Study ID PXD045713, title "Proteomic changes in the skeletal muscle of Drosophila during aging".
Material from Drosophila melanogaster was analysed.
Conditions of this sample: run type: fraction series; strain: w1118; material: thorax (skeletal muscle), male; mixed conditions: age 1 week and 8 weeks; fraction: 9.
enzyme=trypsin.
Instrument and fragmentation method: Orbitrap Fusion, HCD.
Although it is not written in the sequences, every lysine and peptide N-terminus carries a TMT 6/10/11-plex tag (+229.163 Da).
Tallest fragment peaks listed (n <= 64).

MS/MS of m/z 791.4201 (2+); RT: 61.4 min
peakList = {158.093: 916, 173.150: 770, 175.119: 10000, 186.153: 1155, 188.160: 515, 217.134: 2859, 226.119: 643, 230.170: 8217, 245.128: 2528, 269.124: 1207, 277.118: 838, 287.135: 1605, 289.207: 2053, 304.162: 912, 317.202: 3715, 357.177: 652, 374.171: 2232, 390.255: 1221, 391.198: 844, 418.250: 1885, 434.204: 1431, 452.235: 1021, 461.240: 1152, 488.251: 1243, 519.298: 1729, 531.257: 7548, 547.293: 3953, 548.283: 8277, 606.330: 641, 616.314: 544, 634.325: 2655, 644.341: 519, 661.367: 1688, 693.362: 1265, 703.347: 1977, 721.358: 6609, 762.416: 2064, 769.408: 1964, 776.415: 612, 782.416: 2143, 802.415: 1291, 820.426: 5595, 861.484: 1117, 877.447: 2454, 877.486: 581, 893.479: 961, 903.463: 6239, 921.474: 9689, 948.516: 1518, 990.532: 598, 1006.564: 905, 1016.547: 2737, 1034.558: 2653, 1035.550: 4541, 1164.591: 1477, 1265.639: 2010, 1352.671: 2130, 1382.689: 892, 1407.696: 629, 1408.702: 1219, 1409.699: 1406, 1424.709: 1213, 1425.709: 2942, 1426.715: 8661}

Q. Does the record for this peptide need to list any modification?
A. No, there is none to report.

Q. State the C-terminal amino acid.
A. R, that is, arginine.

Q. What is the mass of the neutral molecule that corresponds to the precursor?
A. Computed: 1580.826 Da. Method: (m/z − 1.00728) × 2.

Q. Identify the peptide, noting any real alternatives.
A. STESSVTIPFER
Match confidence: confident, 99%

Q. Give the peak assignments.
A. y1 +R = 175.119; y2 +E = 304.162; y4 +PF = 548.283; y5 +I = 661.367; y6 +T = 762.416; y7 +V = 861.484; y8 +S = 948.516; y9 +S = 1035.550; y10 +E = 1164.591; y11 +T = 1265.639; b1 +S = 317.202; b2 +T = 418.250; b3 +E = 547.293; b4 +S = 634.325; b5 +S = 721.358; b6 +V = 820.426; b7 +T = 921.474; b8 +I = 1034.558; y1-NH3 = 158.093; y2-NH3 = 287.135; y3-NH3 = 434.204; y4-NH3 = 531.257; y5-NH3 = 644.341; b4-H2O = 616.314; b5-H2O = 703.347; b6-H2O = 802.415; b7-H2O = 903.463; b8-H2O = 1016.547; a1 = 289.207; a2 = 390.255; a3 = 519.298; a4 = 606.330; a5 = 693.362; a7 = 893.479; a8 = 1006.564; prec-H2O++ = 782.416; PF-CO internal = 217.134; PF internal = 245.128; FE internal = 277.118; PFE internal = 374.171; cleaved tag = 230.170

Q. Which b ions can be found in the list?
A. b1, b2, b3, b4, b5, b6, b7 and b8.